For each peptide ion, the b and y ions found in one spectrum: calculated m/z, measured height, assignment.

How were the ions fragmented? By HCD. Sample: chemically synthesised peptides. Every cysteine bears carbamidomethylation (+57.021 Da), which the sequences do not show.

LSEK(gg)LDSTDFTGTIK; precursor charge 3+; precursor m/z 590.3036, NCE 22
147.113 (rel. 80) (y1)
201.123 (rel. 380) (b2)
260.197 (rel. 40) (y2)
330.166 (rel. 40) (b3)
333.695 (rel. 80) (y6(2+))
343.198 (rel. 30) (b5(2+))
400.711 (rel. 240) (b6(2+))
418.266 (rel. 220) (y4)
441.732 (rel. 170) (y8(2+))
444.227 (rel. 110) (b7(2+))
485.248 (rel. 140) (y9(2+))
494.751 (rel. 50) (b8(2+))
519.314 (rel. 380) (y5)
552.264 (rel. 320) (b9(2+))
572.304 (rel. 390) (b4)
599.304 (rel. 70) (y11(2+))
625.799 (rel. 60) (b10(2+))
666.382 (rel. 700) (y6)
676.322 (rel. 60) (b11(2+))
685.388 (rel. 190) (b5)
720.372 (rel. 230) (y12(2+))
781.409 (rel. 990) (y7)
784.894 (rel. 570) (y13(2+))
800.415 (rel. 280) (b6)
828.410 (rel. 1000) (y14(2+))
882.457 (rel. 260) (y8)
887.447 (rel. 160) (b7)
969.489 (rel. 310) (y9)
988.495 (rel. 50) (b8)
1084.516 (rel. 170) (y10)
1103.521 (rel. 110) (b9)
1197.600 (rel. 80) (y11)

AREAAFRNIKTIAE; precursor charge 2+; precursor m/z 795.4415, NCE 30
148.060 (rel. 101) (y1)
219.098 (rel. 169) (y2)
228.146 (rel. 214) (b2)
357.188 (rel. 247) (b3)
458.741 (rel. 101) (b8(2+))
515.283 (rel. 124) (b9(2+))
561.324 (rel. 90) (y5)
579.331 (rel. 382) (b10(2+))
629.854 (rel. 124) (b11(2+))
646.331 (rel. 67) (b6)
686.396 (rel. 461) (b12(2+))
721.915 (rel. 1000) (b13(2+))
759.923 (rel. 79) (y13(2+))
788.451 (rel. 157) (y7)
802.432 (rel. 146) (b7)
1029.559 (rel. 124) (b9)
1091.621 (rel. 67) (y9)
1233.695 (rel. 169) (y11)
1362.738 (rel. 191) (y12)

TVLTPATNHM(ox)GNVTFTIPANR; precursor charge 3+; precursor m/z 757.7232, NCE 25
201.123 (rel. 270) (b2)
314.207 (rel. 140) (b3)
415.255 (rel. 160) (b4)
457.252 (rel. 240) (y4)
570.336 (rel. 30) (y5)
671.383 (rel. 70) (y6)
676.835 (rel. 30) (b13(2+))
727.359 (rel. 30) (b14(2+))
737.367 (rel. 20) (y13(2+))
818.452 (rel. 90) (y7)
844.912 (rel. 30) (y15(2+))
919.500 (rel. 120) (y8)
928.957 (rel. 1000) (y17(2+))
979.481 (rel. 310) (y18(2+))
1036.023 (rel. 390) (y19(2+))
1189.632 (rel. 20) (y11)

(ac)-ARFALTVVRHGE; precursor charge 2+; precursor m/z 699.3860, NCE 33
148.060 (rel. 90) (y1)
205.082 (rel. 40) (y2)
270.156 (rel. 730) (b2)
342.141 (rel. 1000) (y3)
351.700 (rel. 30) (b6(2+))
399.217 (rel. 50) (y7(2+))
417.224 (rel. 80) (b3)
455.759 (rel. 40) (y8(2+))
488.262 (rel. 80) (b4)
491.277 (rel. 50) (y9(2+))
498.242 (rel. 190) (y4)
528.819 (rel. 900) (b9(2+))
564.812 (rel. 60) (y10(2+))
597.310 (rel. 260) (y5)
601.346 (rel. 120) (b5)
625.859 (rel. 440) (b11(2+))
642.862 (rel. 130) (y11(2+))
696.379 (rel. 210) (y6)
702.393 (rel. 190) (b6)
797.426 (rel. 510) (y7)
801.462 (rel. 290) (b7)
900.530 (rel. 240) (b8)
910.510 (rel. 340) (y8)
981.548 (rel. 410) (y9)
1056.631 (rel. 90) (b9)
1128.616 (rel. 450) (y10)

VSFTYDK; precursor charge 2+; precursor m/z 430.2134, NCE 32
147.113 (rel. 250) (y1)
187.108 (rel. 280) (b2)
262.140 (rel. 620) (y2)
337.163 (rel. 50) (y5(2+))
425.203 (rel. 500) (y3)
526.251 (rel. 540) (y4)
673.319 (rel. 460) (y5)
760.351 (rel. 1000) (y6)

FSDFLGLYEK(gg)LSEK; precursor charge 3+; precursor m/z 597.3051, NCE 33
147.113 (rel. 200) (y1)
235.108 (rel. 650) (b2)
276.155 (rel. 110) (y2)
350.135 (rel. 860) (b3)
359.708 (rel. 30) (y5(2+))
363.187 (rel. 530) (y3)
424.230 (rel. 30) (y6(2+))
476.271 (rel. 470) (y4)
497.203 (rel. 100) (b4)
505.761 (rel. 360) (y7(2+))
562.303 (rel. 90) (y8(2+))
590.814 (rel. 150) (y9(2+))
610.287 (rel. 50) (b5)
647.356 (rel. 210) (y10(2+))
667.309 (rel. 200) (b6)
718.409 (rel. 600) (y5)
720.890 (rel. 70) (y11(2+))
778.404 (rel. 60) (y12(2+))
780.393 (rel. 90) (b7)
821.920 (rel. 90) (y13(2+))
847.452 (rel. 740) (y6)
943.456 (rel. 20) (b8)
1010.515 (rel. 1000) (y7)
1123.599 (rel. 230) (y8)
1180.621 (rel. 860) (y9)
1293.705 (rel. 130) (y10)

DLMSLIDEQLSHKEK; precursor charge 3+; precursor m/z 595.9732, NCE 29
147.113 (rel. 70) (y1)
229.118 (rel. 450) (b2)
276.155 (rel. 30) (y2)
360.159 (rel. 60) (b3)
404.250 (rel. 30) (y3)
447.191 (rel. 20) (b4)
499.767 (rel. 30) (y8(2+))
541.309 (rel. 40) (y4)
557.280 (rel. 110) (y9(2+))
560.275 (rel. 10) (b5)
613.822 (rel. 300) (y10(2+))
628.341 (rel. 80) (y5)
670.364 (rel. 270) (y11(2+))
713.880 (rel. 1000) (y12(2+))
741.425 (rel. 50) (y6)
779.401 (rel. 1000) (y13(2+))
869.484 (rel. 30) (y7)
998.527 (rel. 60) (y8)
1113.553 (rel. 110) (y9)
1226.638 (rel. 40) (y10)